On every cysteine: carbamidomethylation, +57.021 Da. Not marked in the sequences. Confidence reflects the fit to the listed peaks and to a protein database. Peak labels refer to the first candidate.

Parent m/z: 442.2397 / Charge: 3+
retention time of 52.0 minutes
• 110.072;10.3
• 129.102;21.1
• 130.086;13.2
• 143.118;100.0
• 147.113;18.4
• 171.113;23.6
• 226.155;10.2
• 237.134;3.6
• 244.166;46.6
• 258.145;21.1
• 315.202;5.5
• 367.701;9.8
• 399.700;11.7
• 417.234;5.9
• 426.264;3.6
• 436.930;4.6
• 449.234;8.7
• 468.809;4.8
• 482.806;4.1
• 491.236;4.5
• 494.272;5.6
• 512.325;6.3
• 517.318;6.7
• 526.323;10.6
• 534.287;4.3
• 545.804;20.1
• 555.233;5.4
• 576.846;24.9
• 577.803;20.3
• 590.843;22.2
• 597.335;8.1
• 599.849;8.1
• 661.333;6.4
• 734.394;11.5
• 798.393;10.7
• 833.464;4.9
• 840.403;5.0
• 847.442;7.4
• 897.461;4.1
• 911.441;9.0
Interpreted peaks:
y1 +K: 147.113
y2 +P: 244.166
y3 +A: 315.202
y6 +M[Oxidation]QA: 661.333
y7 +H: 798.393
y7++: 399.700
y8 +V: 897.461
y8++: 449.234
y10++ +GI: 534.287
y11++ +S: 577.803
b2 +AV: 171.113
b3 +S: 258.145
y1-H2O: 129.102
y1-NH3: 130.086
y2-H2O: 226.155
y6-CH4SO: 597.335
y7-CH4SO: 734.394
y7-CH4SO++: 367.701
y8-CH4SO: 833.464
y8-CH4SO++: 417.234
y11-CH4SO++: 545.804
a2: 143.118
int(VH): 237.134
immonium H: 110.072
Best candidate: AVSGIVHM[Oxidation]QAAPK - 0.99
Mods: oxidation on M8 | Elemental formula: C57H97N17O17S | Precursor mass error: +0.3 ppm | Intensity explained: 75% | Bond coverage: 8 of 12 | Source protein: 11-beta-hydroxysteroid dehydrogenase 1 (HSD11B1, P28845) | Organism: Homo sapiens

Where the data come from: This sample is of Homo sapiens origin. Conditions of this sample: method: Q Exactive, LC-MS/MS. Digestion was done with trypsin. Method used for fragmentation: HCD.